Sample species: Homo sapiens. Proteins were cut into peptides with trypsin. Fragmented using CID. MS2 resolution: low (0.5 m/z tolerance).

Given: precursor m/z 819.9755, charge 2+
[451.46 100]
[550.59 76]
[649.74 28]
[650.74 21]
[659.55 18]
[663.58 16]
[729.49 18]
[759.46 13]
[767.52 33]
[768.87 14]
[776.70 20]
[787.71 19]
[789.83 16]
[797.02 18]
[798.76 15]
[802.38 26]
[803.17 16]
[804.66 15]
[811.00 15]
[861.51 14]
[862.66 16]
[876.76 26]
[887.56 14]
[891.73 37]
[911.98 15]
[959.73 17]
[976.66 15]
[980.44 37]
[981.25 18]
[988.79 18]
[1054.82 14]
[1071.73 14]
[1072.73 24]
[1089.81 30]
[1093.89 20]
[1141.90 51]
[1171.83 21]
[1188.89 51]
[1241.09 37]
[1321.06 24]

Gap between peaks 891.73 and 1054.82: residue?
Gap: 163.09 | Match: tyrosine (Y) | Residue mass: 163.06

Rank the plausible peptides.
1. NNGIVSYDLLVK(tmtpro), very strong, 99%

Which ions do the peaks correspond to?
y1 at 451.46 | y2 at 550.59 | b11 at 1188.89 | y7 at 1141.90 | y5 at 891.73 | y8 at 1241.09 | b10 at 1089.81 | b10-NH3 at 1072.73 | b11-NH3 at 1171.83 | y4 at 776.70 | b9-NH3 at 959.73 | y3 at 663.58 | b9 at 976.66 | prec-H2O++ at 811.00 | y6 at 1054.82 | b10-H2O at 1071.73

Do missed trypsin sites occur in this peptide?
No missed cleavages.